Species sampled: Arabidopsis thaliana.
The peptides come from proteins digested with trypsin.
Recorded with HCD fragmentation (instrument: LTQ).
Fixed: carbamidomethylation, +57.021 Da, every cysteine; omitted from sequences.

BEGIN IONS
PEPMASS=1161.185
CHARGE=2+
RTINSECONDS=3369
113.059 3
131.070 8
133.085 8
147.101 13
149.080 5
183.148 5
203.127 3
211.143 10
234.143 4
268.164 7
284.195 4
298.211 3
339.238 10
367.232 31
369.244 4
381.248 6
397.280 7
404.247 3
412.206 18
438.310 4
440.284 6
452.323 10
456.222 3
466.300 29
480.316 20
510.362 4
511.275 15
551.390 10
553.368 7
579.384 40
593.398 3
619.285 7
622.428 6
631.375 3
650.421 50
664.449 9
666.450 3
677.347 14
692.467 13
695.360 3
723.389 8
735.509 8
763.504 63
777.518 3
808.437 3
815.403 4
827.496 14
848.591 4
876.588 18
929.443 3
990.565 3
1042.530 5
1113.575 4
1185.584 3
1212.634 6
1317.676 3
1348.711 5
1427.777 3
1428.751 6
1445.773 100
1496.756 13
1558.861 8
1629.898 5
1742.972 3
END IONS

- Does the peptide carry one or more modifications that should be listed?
  None to report.

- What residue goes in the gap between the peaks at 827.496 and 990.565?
  Measured gap 163.069 versus residue mass 163.063: a match to tyrosine (Y).

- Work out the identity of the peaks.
  - a2, 183.15
- b2, 211.14
- y2, 234.14
- PLG internal, 268.16
- VLA internal, 284.20
- LAI internal, 298.21
- PLGV internal, 367.23
- b4, 381.25
- VLAI internal, 397.28
- y4, 404.25
- a5, 452.32
- PPFN internal, 456.22
- PLGVV internal, 466.30
- b5, 480.32
- a6, 551.39
- b6, 579.38
- PPFNY internal, 619.29
- y6, 631.38
- b7, 692.47
- y13^2, 723.39
- a8, 735.51
- b8, 763.50
- y8, 827.50
- a9, 848.59
- b9, 876.59
- y9, 990.57
- y12, 1348.71
- y13-NH3, 1428.75
- y13, 1445.77
- y14, 1558.86
- y15, 1629.90
- y16, 1742.97

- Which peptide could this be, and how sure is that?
  IPLGVVLAIPPFNYPVNLAVSK, 0.98